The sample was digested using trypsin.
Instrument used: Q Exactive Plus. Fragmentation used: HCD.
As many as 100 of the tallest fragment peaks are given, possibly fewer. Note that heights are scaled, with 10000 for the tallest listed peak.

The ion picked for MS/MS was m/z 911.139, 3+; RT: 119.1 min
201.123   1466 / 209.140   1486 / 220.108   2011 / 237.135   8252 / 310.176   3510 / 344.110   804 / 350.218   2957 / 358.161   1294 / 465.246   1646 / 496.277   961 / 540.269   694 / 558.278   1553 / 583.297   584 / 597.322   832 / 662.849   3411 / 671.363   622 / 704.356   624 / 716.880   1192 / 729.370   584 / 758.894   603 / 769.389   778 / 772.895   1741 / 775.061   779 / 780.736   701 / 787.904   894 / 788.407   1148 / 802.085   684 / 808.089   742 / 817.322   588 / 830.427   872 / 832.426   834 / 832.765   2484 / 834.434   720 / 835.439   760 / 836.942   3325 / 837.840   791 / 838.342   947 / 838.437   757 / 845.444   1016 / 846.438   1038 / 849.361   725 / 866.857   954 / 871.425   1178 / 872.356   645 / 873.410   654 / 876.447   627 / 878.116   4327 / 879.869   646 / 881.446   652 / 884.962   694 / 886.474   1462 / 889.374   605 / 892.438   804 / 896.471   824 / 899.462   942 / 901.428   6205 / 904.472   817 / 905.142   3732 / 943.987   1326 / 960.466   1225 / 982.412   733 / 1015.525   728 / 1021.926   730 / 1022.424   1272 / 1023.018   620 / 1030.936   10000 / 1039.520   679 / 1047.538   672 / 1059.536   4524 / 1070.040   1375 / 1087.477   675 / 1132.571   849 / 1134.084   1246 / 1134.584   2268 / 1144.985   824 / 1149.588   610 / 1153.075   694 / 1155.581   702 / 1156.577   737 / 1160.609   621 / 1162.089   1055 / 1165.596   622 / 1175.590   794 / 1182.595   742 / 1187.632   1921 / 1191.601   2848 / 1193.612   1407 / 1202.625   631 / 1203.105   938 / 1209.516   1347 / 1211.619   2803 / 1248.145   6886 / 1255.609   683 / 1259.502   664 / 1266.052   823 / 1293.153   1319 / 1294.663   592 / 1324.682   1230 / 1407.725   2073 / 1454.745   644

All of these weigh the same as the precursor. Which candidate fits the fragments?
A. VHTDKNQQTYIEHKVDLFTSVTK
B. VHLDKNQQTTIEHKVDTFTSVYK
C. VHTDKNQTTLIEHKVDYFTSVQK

VHLDKNQQTTIEHKVDTFTSVYK, labeled B.

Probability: 99%
Fragment assignments: 209.14 (a2), 237.14 (b2), 310.18 (y2), 350.22 (b3), 465.25 (b4), 496.28 (y4), 583.30 (b10²⁺), 597.32 (y5), 662.85 (y11²⁺), 772.90 (b13²⁺), 832.43 (y21³⁺), 834.43 (y14²⁺), 835.44 (b7), 836.94 (b14²⁺), 845.44 (y7), 876.45 (y15-NH3²⁺), 878.12 (y22³⁺), 884.96 (y15²⁺), 886.47 (b15²⁺), 905.14 (precursor-H2O³⁺), 943.99 (b16²⁺), 960.47 (y8), 1059.54 (y9), 1070.04 (y18²⁺), 1134.08 (y19²⁺), 1134.58 (y19²⁺ M+1), 1153.08 (b20-H2O²⁺), 1162.09 (b20²⁺), 1165.60 (b10), 1182.60 (y20-H2O²⁺), 1187.63 (y10), 1191.60 (y20²⁺), 1202.63 (b21-H2O²⁺), 1203.11 (b21-NH3²⁺), 1211.62 (b21²⁺), 1248.15 (y21²⁺), 1293.15 (b22²⁺), 1324.68 (y11), 1407.73 (b12)